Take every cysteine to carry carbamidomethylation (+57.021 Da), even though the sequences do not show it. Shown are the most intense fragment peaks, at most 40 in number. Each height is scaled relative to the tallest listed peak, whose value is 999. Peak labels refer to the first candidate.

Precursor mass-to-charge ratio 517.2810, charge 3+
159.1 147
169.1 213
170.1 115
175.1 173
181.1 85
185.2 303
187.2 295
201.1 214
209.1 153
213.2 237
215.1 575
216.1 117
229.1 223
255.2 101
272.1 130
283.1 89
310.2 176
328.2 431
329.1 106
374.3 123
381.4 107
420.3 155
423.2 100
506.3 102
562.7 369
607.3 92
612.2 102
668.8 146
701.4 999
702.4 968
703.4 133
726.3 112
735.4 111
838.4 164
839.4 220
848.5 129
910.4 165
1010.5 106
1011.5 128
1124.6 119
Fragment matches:
| m/z | ion |
|---|---|
| 175.1 | y1+ +R |
| 374.3 | y3+ +AQ |
| 701.4 | y6+ +PTE |
| 838.4 | y7+ +H |
| 1010.5 | y9+ +TA |
| 562.7 | y10++ +L |
| 612.2 | y11++ +V |
| 668.8 | y12++ +L |
| 726.3 | y13++ +D |
| 215.1 | b2+ +VD |
| 328.2 | b3+ +L |
| 310.2 | b3-H2O+ |
| 187.2 | a2+ |
Call: VDLVLTAHPTEAQR [99%]
Mods: none
Elemental formula: C67H112N20O22
Bond coverage: 9 of 13
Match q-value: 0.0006
Source protein: phosphoenolpyruvate carboxylase (AB1Y20_013305, A0AB34IN59)
Organism: Prymnesium parvum
Precursor neutral mass: 1548.821 Da

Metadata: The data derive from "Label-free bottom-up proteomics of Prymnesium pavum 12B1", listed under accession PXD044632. The sample derives from Prymnesium parvum. Experimental condition: strain: 12B1; material: lyophilized cell pellet; extract: tryptic peptides (urea/SDS lysate). The protein sample was treated with trypsin for digestion. MS/MS on Orbitrap Fusion, fragmentation by HCD. Fragments were measured at unit resolution, so match them within 0.5 m/z.